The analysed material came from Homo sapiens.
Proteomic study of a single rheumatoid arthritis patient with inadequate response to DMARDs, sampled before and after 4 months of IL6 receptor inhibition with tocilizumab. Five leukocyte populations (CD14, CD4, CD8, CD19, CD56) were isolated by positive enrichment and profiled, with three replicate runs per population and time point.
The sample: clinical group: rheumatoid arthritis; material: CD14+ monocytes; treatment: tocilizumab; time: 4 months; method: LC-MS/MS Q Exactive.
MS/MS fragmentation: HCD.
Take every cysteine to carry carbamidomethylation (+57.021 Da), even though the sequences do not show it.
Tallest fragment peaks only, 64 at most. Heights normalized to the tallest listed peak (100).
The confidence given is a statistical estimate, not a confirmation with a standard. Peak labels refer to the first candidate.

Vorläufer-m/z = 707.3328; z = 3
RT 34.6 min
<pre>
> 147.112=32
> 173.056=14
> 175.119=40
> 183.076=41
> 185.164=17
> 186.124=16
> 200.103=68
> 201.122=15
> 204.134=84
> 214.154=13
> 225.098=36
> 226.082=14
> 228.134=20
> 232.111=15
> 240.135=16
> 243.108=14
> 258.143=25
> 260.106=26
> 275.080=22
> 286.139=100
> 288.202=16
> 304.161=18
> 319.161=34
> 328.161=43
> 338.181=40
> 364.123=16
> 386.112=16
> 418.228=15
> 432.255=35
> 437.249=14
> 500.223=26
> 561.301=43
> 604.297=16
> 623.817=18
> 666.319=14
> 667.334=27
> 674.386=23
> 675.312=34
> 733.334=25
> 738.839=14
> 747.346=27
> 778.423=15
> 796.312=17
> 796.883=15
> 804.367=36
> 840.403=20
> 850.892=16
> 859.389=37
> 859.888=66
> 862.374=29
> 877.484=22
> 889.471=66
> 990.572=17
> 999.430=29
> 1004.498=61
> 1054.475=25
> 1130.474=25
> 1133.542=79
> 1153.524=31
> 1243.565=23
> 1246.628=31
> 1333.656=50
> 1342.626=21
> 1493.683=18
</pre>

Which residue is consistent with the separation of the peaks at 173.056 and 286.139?
The distance between the peaks is 113.083, which fits the residue mass of leucine or isoleucine (L/I), 113.084.

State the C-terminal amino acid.
It is arginine (R).

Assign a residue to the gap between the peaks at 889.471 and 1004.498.
The distance between the peaks is 115.027, which fits the residue mass of aspartate (D), 115.027.

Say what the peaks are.
175.119 -> y1 +R, 304.161 -> y2 +E, 432.255 -> y3 +K, 561.301 -> y4 +E, 674.386 -> y5 +I, 889.471 -> y7 +SQ, 1004.498 -> y8 +D, 1133.542 -> y9 +E, 1246.628 -> y10 +L, 623.817 -> y10++, 1333.656 -> y11 +S, 667.334 -> y11++, 1493.683 -> y12 +C, 747.346 -> y12++, 804.367 -> y13++ +N, 173.056 -> b2 +GD, 286.139 -> b3 +I, 738.839 -> y12-NH3++, 859.389 -> y14-H2O++, 859.888 -> y14-NH3++, 258.143 -> a3, 201.122 -> internal SL, 228.134 -> internal VQ, 243.108 -> internal QN, 275.080 -> internal NC

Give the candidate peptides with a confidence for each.
GDIVQNCSLEDSQIEKER
Probability correct: 99%